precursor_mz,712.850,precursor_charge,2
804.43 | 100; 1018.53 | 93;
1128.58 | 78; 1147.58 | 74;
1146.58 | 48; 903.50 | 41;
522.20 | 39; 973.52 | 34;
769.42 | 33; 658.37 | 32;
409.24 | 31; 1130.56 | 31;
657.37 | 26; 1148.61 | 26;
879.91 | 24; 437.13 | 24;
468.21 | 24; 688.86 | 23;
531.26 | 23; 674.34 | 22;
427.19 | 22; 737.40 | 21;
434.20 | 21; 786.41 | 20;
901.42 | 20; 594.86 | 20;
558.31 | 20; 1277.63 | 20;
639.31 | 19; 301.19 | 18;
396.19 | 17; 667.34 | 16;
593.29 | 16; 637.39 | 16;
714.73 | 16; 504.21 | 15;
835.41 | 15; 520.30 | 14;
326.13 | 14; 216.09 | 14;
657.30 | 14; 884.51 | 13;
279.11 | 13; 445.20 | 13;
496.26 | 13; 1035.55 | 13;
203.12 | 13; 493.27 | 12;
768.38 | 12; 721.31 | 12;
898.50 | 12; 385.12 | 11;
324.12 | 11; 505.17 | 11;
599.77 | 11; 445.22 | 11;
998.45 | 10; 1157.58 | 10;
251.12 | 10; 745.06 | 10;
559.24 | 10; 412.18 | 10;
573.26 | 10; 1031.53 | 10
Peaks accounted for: 657.37 y5 | 804.43 y6 +F | 903.50 y7 +V | 1018.53 y8 +D | 1146.58 y9 +Q | 1277.63 y10 +M | 639.31 y10++ | 522.20 b4 | 786.41 y6-H2O | 1128.58 y9-H2O | 505.17 b4-NH3 | 998.45 b8-H2O | 251.12 a2 | 396.19 int(FTF)
Sequences that fit:
* FMQDVFTFYVK | 99%
Modifications: none; Elemental formula: C70H97N13O17S; Cleavages seen: 6 of 10; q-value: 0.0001; Protein: Protocadherin-7 (PCDH7, O60245); Location: 639-649

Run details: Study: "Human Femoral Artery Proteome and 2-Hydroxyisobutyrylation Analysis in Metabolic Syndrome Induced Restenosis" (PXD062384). This sample is of Homo sapiens origin. Digested with trypsin. Instrument = timsTOF Pro. Where isotope peaks gave a fragment's charge, it was converted to its singly charged m/z.